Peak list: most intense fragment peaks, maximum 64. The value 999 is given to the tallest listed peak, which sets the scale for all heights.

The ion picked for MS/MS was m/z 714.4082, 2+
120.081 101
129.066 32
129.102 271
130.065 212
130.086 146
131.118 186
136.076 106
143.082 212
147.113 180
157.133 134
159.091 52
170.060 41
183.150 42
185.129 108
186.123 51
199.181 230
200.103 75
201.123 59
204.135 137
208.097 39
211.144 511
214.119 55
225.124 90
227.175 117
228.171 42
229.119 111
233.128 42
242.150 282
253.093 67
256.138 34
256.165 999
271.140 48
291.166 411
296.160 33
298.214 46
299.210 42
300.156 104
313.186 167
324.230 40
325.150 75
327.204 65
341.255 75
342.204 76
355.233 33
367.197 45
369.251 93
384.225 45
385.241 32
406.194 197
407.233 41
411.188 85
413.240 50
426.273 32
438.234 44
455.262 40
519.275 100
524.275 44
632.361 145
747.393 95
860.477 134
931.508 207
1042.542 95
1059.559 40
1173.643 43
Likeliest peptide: AAILQAIDLLDSGK
Certainty: very high, 99%
Molecular formula: C63H110N16O21
Theoretical neutral mass: 1426.8031 Da
Precursor error: -0.9 ppm
Bond coverage: 12 of 13
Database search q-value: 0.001
Fragment assignments: y1+ 147.11; y2+ 204.14; y3+ 291.17; y4+ 406.19; y5+ 519.28; y6+ 632.36; y7+ 747.39; y8+ 860.48; y9+ 931.51; y10+ 1059.56; b2+ 143.08; b3+ 256.17; b4+ 369.25; y1-H2O+ 129.10; y1-NH3+ 130.09; y2-H2O+ 186.12; y10-NH3+ 1042.54; a3+ 228.17; a4+ 341.26; int. AI-CO 157.13; int. AI 185.13; int. IL-CO 199.18; int. QA 200.10; int. ID-CO 201.12; int. IL 227.18; int. ID 229.12; int. LQ 242.15; int. AIL 298.21; int. AID 300.16; int. LQA 313.19; int. IDL 342.20; int. ILQ 355.23; int. AIDL 413.24; int. AILQ 426.27

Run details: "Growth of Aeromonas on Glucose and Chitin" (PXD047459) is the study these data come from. The study's record names Aeromonas bestiarum and Aeromonas rivuli. Experimental condition: strain: DSM 13956; material: culture supernatant (secretome); medium: M9 minimal medium with amorphous chitin 0.5 g/L. Enzyme used for proteolysis: trypsin. The mass spectrometer used was Q Exactive HF, with HCD as the fragmentation method.